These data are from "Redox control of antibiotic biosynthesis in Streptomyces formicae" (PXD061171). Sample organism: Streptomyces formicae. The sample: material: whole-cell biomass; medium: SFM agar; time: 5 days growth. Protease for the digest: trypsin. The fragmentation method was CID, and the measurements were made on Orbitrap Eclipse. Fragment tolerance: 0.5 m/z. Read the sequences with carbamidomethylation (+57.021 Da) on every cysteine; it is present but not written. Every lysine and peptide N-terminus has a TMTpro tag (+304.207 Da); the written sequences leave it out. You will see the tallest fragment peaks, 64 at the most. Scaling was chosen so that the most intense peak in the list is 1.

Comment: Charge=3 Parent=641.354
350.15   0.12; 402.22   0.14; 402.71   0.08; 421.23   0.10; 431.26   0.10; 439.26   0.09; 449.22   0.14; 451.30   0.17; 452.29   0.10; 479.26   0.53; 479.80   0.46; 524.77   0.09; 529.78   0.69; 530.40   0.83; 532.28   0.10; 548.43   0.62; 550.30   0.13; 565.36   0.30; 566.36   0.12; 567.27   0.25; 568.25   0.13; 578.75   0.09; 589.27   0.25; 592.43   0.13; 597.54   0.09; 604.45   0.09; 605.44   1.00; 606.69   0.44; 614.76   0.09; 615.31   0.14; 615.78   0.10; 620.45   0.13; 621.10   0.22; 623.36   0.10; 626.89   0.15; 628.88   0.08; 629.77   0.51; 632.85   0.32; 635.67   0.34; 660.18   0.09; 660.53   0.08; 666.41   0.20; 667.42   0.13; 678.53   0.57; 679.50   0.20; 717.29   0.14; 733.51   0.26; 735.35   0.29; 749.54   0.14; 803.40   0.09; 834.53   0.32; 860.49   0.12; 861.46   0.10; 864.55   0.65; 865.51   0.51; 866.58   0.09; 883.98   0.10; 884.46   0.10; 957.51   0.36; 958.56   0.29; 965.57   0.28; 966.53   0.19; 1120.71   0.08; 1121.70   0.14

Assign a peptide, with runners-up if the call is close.
FILADTPGHVQYTR
Assignment confidence: high
Alternatives: n/a

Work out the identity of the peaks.
402.22  y6++
421.23  y3-H2O+
439.26  y3+
479.26  y8++
529.78  y9++
532.28  b7++
550.30  y4-NH3+
565.36  b2+
566.36  b2+ 13C
567.27  y4+
628.88  b9++
635.67  prec-H2O+++
666.41  y5+
678.53  b10++ or b3+
749.54  b4+
803.40  y6+
860.49  y7+
864.55  b5+
957.51  y8+
965.57  b6+
966.53  b6+ 13C